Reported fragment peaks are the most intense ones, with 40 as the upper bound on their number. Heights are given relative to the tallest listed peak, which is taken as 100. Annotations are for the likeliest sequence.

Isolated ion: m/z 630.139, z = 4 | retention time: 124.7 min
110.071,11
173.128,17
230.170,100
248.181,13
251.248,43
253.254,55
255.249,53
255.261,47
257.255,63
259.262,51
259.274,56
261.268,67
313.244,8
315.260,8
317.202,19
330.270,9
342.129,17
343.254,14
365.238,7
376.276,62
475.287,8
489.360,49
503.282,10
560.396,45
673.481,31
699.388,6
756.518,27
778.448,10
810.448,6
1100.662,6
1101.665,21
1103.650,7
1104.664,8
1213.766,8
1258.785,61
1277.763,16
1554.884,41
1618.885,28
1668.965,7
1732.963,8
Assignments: {"a2": 173.128, "whole tag": 230.170, "int. PED": 342.129, "y1": 376.276, "y2": 489.360, "y3": 560.396, "y4": 673.481, "int. K(tmt)PED": 699.388, "b7-64": 1213.766, "b7": 1277.763, "b10-64": 1554.884, "b10": 1618.885}
Hits:
1. SLM(ox)K(tmt)SQK(tmt)PEDLILALK(tmt) (prob. 90%)
Mods: oxidation on M3, a TMT 6/10/11-plex tag on K4, a TMT 6/10/11-plex tag on K7 and a TMT 6/10/11-plex tag on K16 | Calculated mass: 2516.5220 Da | Protein's organism: Mytilus galloprovincialis | Observed mass: 2516.527 Da

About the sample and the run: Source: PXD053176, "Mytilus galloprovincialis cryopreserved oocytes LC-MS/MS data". Species of origin: Mytilus galloprovincialis. Sample conditions: material: oocytes; multiplexed conditions: seawater control, DMSO 1.5 M, ethylene glycol 1.5 M, each cryoprotectant with flash freezing or monitored slow freezing; fraction: 8. Digest: trypsin. Note that the instrument was LTQ Orbitrap Elite.